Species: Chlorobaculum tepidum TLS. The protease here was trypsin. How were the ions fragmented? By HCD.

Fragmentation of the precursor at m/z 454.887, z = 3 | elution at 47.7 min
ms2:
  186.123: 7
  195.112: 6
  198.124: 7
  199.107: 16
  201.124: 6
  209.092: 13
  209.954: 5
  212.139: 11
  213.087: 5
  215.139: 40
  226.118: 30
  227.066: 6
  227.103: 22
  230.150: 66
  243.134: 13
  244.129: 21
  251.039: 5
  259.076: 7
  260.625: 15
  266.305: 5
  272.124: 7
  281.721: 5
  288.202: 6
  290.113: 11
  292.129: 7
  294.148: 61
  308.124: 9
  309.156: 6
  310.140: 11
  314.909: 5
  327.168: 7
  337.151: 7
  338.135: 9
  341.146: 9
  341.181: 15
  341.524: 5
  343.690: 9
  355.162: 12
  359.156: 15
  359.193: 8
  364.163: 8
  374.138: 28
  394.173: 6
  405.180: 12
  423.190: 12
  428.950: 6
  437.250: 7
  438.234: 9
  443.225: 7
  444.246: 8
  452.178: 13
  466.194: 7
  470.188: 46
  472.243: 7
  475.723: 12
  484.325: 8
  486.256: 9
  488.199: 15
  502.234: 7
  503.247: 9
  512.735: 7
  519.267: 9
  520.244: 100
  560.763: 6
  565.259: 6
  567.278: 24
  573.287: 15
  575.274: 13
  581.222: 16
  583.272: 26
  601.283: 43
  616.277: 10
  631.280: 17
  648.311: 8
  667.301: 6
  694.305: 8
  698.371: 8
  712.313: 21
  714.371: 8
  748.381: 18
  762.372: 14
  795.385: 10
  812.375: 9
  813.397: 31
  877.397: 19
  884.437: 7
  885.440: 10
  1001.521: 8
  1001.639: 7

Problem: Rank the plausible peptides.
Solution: IEDKDIEPEM(+15.99)K (secure)

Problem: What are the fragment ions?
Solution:
215.14: a2
230.15: y2-CH4SO
243.13: b2
260.63: y4++
294.15: y2
359.16: internal DKD
359.19: y3-CH4SO
374.14: internal PEM(+15.99)
405.18: y3-H2O
423.19: y3
472.24: internal DKDI
486.26: b4
488.20: internal EDKD
502.23: y4-H2O
503.25: y8++
520.24: y4
560.76: y9++
573.29: a5
583.27: b5-H2O
601.28: b5
616.28: y10-H2O++
631.28: y5-H2O
698.37: y6-CH4SO
714.37: b6
762.37: y6
813.40: y7-CH4SO
877.40: y7

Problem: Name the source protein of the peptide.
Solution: Methionine--tRNA ligase (metG, P59077), residues 561 to 571.